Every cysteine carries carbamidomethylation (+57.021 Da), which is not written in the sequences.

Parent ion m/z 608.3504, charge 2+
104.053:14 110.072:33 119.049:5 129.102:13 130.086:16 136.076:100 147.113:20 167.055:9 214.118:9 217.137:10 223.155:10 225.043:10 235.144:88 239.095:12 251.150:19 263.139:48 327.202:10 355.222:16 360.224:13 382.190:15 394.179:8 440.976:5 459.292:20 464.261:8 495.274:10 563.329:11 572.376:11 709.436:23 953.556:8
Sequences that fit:
#1 YVMIHLVNVK	confident
Modifications: none
Theoretical neutral mass: 1214.6846 Da
Matched intensity: 89%
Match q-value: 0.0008
From protein: RCG31930 (Mup4, A0A8I6A4R9)
Protein's organism: Rattus norvegicus
Order taken from the database: Y1-V2, N8-V9
Annotated peaks: 147.113 [y1], 360.224 [y3], 459.292 [y4], 572.376 [y5], 709.436 [y6], 355.222 [y6(2+)], 953.556 [y8], 263.139 [b2], 394.179 [b3], 129.102 [y1-18], 130.086 [y1-17], 235.144 [a2], 214.118 [int. VN], 223.155 [int. IH-28], 251.150 [int. IH], 327.202 [int. LVN], 382.190 [int. MIH], 464.261 [int. HLVN], 495.274 [int. MIHL], 104.053 [Imm-M], 110.072 [Imm-H], 136.076 [Imm-Y]

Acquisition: The sample material stems from Rattus norvegicus. Sample conditions: method: nanoLC-MS/MS, data-dependent acquisition, label-free. Digestion protease: trypsin.